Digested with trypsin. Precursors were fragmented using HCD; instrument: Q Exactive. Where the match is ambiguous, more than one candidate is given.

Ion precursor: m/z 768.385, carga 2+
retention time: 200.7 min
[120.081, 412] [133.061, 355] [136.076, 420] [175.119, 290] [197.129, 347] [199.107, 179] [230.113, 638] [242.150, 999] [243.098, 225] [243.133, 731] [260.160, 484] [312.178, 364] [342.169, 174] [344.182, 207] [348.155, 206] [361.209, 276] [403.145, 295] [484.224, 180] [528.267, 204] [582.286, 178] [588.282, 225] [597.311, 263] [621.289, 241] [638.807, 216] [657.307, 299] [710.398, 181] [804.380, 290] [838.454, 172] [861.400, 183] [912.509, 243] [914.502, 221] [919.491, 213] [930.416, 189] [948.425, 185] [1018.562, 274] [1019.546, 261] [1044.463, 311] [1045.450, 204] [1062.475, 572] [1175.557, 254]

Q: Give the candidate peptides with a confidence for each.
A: TPTLDEFGSNLTQL
Match probability: 95%

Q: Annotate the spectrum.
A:
120.081: F immonium
199.107: b2+
230.113: int(TQ)
242.150: y2-H2O+
243.133: y2-NH3+
260.160: y2+
344.182: y3-NH3+
361.209: y3+
528.267: b5+
657.307: b6+
804.380: b7+
861.400: b8+
930.416: b9-H2O+
948.425: b9+
1044.463: b10-H2O+
1045.450: b10-NH3+
1062.475: b10+
1175.557: b11+

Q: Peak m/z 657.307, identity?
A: Ion b6+ is the peak at m/z 657.307: the first 6 residues (TPTLDE), charge 1+.

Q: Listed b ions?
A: b2, b5, b6, b7, b8, b9, b10 and b11.

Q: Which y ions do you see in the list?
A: y2 and y3.